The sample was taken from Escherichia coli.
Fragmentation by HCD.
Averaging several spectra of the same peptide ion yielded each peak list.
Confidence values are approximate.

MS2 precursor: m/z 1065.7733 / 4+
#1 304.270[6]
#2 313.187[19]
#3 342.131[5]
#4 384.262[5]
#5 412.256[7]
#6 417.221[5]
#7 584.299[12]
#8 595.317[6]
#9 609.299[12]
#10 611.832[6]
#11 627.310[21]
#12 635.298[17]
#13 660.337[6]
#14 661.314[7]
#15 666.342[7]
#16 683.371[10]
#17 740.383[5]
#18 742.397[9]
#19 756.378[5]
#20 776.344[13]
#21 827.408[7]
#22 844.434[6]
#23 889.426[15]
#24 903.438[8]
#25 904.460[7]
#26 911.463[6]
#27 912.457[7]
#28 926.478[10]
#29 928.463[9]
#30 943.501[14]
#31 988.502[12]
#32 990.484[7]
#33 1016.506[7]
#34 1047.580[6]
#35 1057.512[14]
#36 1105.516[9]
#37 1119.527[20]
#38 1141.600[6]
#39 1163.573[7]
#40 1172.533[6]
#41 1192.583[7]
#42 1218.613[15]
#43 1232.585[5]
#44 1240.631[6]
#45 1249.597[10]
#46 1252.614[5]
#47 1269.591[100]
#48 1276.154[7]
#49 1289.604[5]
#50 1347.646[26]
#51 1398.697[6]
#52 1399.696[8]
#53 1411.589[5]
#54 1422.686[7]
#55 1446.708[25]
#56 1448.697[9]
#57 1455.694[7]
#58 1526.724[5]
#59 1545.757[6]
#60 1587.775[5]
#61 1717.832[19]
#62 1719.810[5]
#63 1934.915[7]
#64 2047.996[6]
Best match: QNGLNVFAVPTVLLSN[Deamidated]TPHYDTFYGGAIPDEWFSGYLR
Match probability: 85%
Modifications: deamidation on N16
Monoisotopic mass: 4259.0640 Da
Intensity explained: 34%
Bonds covered: 9 of 37
Protein: Pyridoxine/pyridoxal/pyridoxamine kinase (pdxK, P40191)
Location: 41-78
Species: Escherichia coli
Residues the ladder does not order: Q1-A8, P10-T11, V12-I28, S34-R38
Fragment matches:
595.317 → y(5)
742.397 → y(6)
928.463 → y(7)
1057.512 → y(8)
1172.533 → y(9)
1269.591 → y(10)
635.298 → y(10)(2+)
844.434 → b(8)
943.501 → b(9)
1141.600 → b(11)
609.299 → b(6)-17
756.378 → b(7)-17
827.408 → b(8)-17
926.478 → b(9)-17
342.131 → internal PDE